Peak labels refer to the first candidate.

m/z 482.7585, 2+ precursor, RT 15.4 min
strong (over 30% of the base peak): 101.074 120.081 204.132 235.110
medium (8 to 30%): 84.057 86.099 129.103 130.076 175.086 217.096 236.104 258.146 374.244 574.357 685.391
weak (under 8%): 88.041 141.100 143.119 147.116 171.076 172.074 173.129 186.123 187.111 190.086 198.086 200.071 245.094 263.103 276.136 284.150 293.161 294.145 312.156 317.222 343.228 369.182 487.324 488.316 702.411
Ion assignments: {"immonium L/I": 86.10, "a1": 88.04, "immonium Q": 101.07, "immonium F": 120.08, "y1-H2O": 129.10, "y1": 147.12, "y2-H2O": 186.12, "y2-NH3": 187.11, "y2": 204.13, "a2": 235.11, "b2-H2O": 245.09, "int(SLG)": 258.15, "b2": 263.10, "int(FQ)": 276.14, "y3": 317.22, "y4": 374.24, "y5": 487.32, "y6": 574.36, "y7-NH3": 685.39, "y7": 702.41}
Suggested sequence: DFQSLGIGK, 99%
Formula: C43H69N11O14 | Mass error: -0.1 ppm | Matched intensity: 71% | Backbone bonds with an ion: 7 of 8 | Order not fixed by the main ion series: D1-F2

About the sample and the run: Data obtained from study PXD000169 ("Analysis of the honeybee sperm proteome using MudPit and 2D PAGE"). The sample was obtained from Apis mellifera. The proteins underwent trypsin digestion.